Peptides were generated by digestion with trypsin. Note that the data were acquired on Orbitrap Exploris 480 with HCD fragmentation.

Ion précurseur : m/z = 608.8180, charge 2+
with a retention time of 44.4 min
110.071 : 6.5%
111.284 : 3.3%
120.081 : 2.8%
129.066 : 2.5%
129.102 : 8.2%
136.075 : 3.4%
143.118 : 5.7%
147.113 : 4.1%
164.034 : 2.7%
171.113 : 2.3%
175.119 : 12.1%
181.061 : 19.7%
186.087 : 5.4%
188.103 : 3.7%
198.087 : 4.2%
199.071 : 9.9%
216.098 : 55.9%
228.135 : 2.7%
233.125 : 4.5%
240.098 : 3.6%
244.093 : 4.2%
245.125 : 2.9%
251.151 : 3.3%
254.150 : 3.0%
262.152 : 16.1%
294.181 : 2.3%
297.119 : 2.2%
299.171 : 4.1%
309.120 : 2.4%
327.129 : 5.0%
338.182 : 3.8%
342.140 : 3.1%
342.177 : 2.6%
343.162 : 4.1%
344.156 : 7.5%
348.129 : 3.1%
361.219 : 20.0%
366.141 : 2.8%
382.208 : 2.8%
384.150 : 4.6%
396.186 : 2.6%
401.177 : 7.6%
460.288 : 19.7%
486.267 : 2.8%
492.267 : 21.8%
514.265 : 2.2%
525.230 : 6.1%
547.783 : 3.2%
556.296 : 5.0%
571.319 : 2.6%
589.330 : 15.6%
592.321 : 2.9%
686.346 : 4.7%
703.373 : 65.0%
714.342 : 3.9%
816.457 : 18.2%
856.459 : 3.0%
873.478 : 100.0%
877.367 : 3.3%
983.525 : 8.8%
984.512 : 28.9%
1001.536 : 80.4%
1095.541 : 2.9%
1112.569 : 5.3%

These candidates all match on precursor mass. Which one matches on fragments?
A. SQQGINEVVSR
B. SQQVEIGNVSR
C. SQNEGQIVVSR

Choice A (SQQGINEVVSR). Counting the matched b and y ions gives 13 for A, 7 for B and 6 for C.

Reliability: very strong, 99%
Annotation: internal-GI-28 = 143.118, internal-GI = 171.113, y1 = 175.119, internal-QG = 186.087, a2 = 188.103, b2-18 = 198.087, b2-17 = 199.071, b2 = 216.098, internal-IN = 228.135, internal-NE = 244.093, y2-17 = 245.125, y2 = 262.152, internal-QGI = 299.171, b3-17 = 327.129, internal-NEV = 343.162, b3 = 344.156, y3 = 361.219, b4-17 = 384.150, b4 = 401.177, y4 = 460.288, a5 = 486.267, y9-18^2 = 492.267, b5 = 514.265, y10-18^2 = 556.296, y5-18 = 571.319, y5 = 589.330, y6-17 = 686.346, y6 = 703.373, y7 = 816.457, y8-17 = 856.459, y8 = 873.478, y9-18 = 983.525, y9-17 = 984.512, y9 = 1001.536, y10-17 = 1112.569